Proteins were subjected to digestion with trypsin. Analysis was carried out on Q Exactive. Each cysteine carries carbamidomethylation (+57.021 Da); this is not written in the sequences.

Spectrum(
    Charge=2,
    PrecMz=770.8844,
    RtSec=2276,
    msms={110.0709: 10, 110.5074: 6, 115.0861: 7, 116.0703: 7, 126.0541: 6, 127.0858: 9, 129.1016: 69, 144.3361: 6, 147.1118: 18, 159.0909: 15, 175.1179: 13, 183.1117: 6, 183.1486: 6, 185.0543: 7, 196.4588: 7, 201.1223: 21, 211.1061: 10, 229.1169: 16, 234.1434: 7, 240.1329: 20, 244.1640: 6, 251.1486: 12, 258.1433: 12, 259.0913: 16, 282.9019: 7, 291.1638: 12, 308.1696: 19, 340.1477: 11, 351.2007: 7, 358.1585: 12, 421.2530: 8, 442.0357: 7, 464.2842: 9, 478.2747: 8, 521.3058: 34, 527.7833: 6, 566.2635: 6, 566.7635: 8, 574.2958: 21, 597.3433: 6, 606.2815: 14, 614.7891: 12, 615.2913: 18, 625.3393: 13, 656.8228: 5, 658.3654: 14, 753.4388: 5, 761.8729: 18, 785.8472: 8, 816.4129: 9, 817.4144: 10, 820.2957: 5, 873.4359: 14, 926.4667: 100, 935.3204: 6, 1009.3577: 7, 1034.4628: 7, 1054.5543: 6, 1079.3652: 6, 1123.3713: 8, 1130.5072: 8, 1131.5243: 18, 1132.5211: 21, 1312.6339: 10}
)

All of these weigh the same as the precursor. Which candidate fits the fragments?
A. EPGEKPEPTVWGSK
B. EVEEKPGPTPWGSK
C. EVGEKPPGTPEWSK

B - EVEEKPGPTPWGSK. A count of matched b and y ions gives 3 for A, 12 for B and 5 for C.

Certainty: 99%
Peak annotations:
mz,ion
147.1118,y1
234.1434,y2
291.1638,y3
574.2958,y5
926.4667,y9
1054.5543,y10
527.7833,y10(2+)
1312.6339,y12
656.8228,y12(2+)
229.1169,b2
358.1585,b3
615.2913,b5
129.1016,y1-H2O
211.1061,b2-H2O
340.1477,b3-H2O
201.1223,a2
761.8729,prec-H2O(2+)
159.0909,Imm-W